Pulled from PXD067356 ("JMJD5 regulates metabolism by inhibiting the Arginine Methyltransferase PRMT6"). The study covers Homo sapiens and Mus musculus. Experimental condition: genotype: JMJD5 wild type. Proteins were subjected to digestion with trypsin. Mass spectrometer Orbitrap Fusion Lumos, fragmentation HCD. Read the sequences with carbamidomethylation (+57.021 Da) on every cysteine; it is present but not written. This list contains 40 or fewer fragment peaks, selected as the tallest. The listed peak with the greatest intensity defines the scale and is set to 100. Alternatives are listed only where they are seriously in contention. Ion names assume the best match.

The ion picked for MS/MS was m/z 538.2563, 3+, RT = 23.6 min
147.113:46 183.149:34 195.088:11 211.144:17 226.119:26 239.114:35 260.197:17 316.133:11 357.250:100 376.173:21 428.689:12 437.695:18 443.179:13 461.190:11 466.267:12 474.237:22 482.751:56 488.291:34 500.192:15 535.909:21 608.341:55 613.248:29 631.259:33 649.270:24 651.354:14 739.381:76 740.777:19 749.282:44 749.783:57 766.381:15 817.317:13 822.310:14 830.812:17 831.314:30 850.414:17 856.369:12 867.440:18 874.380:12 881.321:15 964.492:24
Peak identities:
y1: 147.113
y4: 466.267
y6: 608.341
y7: 739.381
y8: 867.440
y9: 964.492
y9++: 482.751
b4: 461.190
b6: 649.270
b8: 874.380
b8++: 437.695
y8-NH3: 850.414
y9-NH3++: 474.237
b4-H2O: 443.179
b6-H2O: 631.259
b6-H2O++: 316.133
b8-H2O: 856.369
b8-H2O++: 428.689
a2: 239.114
internal-HG: 195.088
internal-PQ: 226.119
Best candidate: EHGHSTPQMAATFAK
Confidence: 99%
Explained intensity: 51%
Organism: Homo sapiens
Measured neutral mass: 1611.747 Da
Residues whose order the peaks leave open: E1-H4, S5-T6, T12-A14
Probably co-isolated: THHCSEEKEDEDYMPIK, 4+, precursor 537.73. Ions: y2 260.197, y3 357.250, b3 376.173, y4 488.291, y5 651.354, y6 766.381, b7 881.321